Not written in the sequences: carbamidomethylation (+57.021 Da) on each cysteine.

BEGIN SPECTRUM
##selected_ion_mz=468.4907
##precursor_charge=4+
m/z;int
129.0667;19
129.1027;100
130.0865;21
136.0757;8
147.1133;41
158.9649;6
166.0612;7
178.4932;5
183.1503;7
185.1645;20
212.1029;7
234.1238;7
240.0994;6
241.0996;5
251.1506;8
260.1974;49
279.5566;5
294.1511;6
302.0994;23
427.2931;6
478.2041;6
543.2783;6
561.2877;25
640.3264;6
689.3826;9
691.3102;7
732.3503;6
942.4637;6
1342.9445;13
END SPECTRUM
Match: [-17.0265]-QQGTHGVHGSPLKADDIK, 0.90
Modifications: cyclisation to pyroglutamate on the N-terminus; Formula: C80H127N25O27; Calculated monoisotopic mass: 1869.9333 Da; Mass error: +0.2 ppm; Cleavages seen: 6 of 17; Protein: Transketolase (BJF96_g2608, A0A2J8FS45); Stretches of unproven order: Q1-Q2, G3-V7, H8-L12, A14-D16
Peak assignments: 129.1027 y1-H2O; 260.1974 y2; 147.1133 y1; 561.2877 y5; 302.0994 internal-ADD; 130.0865 y1-NH3; 689.3826 y6; 691.3102 b7; 212.1029 a2; 543.2783 y5-H2O; 640.3264 internal-PLKADD; 478.2041 b10-NH3 2+; 240.0994 b2

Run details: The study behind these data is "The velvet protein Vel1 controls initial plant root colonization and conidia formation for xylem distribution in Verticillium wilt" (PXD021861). Derived from Verticillium dahliae JR2. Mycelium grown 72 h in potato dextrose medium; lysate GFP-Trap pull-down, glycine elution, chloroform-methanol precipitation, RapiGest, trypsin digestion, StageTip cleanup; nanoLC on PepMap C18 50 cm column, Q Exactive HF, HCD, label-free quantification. Recorded for this sample: strain: JR2; material: mycelium; medium: potato dextrose medium; time: 72 h growth; extract: GFP-Trap affinity pull-down. Protease used: trypsin. Mass spectrometer used: Q Exactive HF. Charge deconvolution was applied to those fragments whose charge was readable.